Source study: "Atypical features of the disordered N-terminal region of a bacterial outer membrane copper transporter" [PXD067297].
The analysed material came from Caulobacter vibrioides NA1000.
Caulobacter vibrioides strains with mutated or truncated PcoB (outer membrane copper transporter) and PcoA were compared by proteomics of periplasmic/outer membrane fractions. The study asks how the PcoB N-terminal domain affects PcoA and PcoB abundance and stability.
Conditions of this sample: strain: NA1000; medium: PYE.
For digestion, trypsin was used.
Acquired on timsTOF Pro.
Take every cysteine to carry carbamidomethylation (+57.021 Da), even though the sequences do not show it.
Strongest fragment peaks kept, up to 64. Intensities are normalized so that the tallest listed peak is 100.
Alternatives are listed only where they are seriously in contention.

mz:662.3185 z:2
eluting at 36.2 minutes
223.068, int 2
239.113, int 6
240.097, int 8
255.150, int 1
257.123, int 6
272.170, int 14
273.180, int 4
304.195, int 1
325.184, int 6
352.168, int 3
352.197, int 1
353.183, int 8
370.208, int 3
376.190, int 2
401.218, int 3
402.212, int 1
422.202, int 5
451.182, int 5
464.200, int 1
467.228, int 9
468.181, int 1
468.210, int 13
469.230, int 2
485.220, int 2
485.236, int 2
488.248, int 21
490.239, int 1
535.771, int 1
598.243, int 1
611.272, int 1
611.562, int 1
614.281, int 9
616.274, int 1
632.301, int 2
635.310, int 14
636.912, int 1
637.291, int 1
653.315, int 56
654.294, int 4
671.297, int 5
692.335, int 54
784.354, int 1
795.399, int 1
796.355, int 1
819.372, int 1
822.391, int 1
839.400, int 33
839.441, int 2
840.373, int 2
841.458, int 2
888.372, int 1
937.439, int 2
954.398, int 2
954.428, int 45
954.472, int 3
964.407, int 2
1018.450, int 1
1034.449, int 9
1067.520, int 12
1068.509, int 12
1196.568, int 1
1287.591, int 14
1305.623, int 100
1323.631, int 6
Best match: QQIDFGFSEPR
Match probability: 99%
Mods: none
Elemental formula: C59H86N16O19
Calculated mass: 1322.6255 Da
Explained intensity: 62%
Taxon: Caulobacter vibrioides
Measured neutral mass: 1322.622 Da
Stretches of unproven order: P10-R11
Marked peaks: 653.315 prec-H2O^2+; 692.335 y6; 954.428 y8; 839.400 y7; 488.248 y4; 272.170 y2; 635.310 y5; 468.210 b4-NH3; 1067.520 y9; 1034.449 b9-H2O; 467.228 b4-H2O; 240.097 b2-NH3; 353.183 b3-NH3; 1323.631 prec; 239.113 b2-H2O; 257.123 b2; 370.208 b3; 352.168 int(FGF); 401.218 y3; 632.301 b5; 485.236 b4; 822.391 y7-NH3; 255.150 y2-NH3; 819.372 b7-NH3; 352.197 b3-H2O